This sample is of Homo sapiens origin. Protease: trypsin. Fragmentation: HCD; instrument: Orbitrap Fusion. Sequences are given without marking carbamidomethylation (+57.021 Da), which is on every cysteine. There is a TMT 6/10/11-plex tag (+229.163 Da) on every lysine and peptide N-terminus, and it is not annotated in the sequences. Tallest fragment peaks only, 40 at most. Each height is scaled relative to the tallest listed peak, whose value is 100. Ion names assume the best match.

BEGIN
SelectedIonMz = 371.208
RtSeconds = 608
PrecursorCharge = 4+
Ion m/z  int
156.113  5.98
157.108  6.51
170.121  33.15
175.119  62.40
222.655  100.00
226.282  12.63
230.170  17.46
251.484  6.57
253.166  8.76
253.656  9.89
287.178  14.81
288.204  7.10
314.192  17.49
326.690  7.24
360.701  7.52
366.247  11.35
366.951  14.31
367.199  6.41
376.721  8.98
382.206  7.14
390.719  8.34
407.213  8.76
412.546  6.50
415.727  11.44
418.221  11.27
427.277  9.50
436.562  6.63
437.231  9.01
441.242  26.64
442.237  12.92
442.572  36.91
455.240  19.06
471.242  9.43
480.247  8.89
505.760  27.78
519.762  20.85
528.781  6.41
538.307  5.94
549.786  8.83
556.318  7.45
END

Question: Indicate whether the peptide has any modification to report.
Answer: The answer is no.

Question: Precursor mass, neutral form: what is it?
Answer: Subtract 1.00728 from the m/z and multiply the result by 4: 1480.803 Da.

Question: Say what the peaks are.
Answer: y1-H2O 157.108, y1 175.119, y3 2+ 222.655, intact tag 230.170, b2-H2O 2+ 253.166, b2-NH3 2+ 253.656, y4 2+ 287.178, y2-NH3 314.192, b3 2+ 326.690, precursor-NH3 4+ 366.951, precursor-NH3 4+ 13C 367.199, b4-NH3 2+ 382.206, b4 2+ 390.719, y6-NH3 2+ 407.213, y6 2+ 415.727, y3-NH3 427.277, b5 2+ 455.240, y7-H2O 2+ 471.242, y7 2+ 480.247, b6 2+ 519.762, y8-NH3 2+ 549.786, y4-NH3 556.318

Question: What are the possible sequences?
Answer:
#1 HREQEELRR - 99%